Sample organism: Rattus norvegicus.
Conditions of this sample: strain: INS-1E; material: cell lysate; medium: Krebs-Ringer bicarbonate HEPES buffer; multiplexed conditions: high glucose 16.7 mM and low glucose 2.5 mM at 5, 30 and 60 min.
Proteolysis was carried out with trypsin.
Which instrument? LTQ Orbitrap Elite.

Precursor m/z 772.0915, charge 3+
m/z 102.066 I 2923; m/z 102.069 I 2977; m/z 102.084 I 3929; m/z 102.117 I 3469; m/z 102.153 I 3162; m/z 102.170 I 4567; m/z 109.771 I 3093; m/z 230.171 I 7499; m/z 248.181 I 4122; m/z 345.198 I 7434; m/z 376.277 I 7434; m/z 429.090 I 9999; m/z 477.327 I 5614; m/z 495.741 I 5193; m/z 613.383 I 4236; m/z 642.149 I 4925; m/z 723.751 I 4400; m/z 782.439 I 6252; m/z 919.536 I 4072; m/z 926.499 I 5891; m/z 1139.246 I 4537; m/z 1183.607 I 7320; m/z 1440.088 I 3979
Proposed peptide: (tmt)-FYLESGEQVLVDVETK(tmt)
Posterior probability: 90%
Modifications: a TMT 6/10/11-plex tag on the N-terminus and a TMT 6/10/11-plex tag on K16 | Theoretical neutral mass: 2313.2510 Da | Share of listed intensity explained: 38% | Bonds covered: 6 of 15 | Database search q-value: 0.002
Peak assignments: 230.171: tag ion, 376.277: y1, 477.327: y2, 782.439: b4, 919.536: y6, 926.499: b6, 1183.607: b8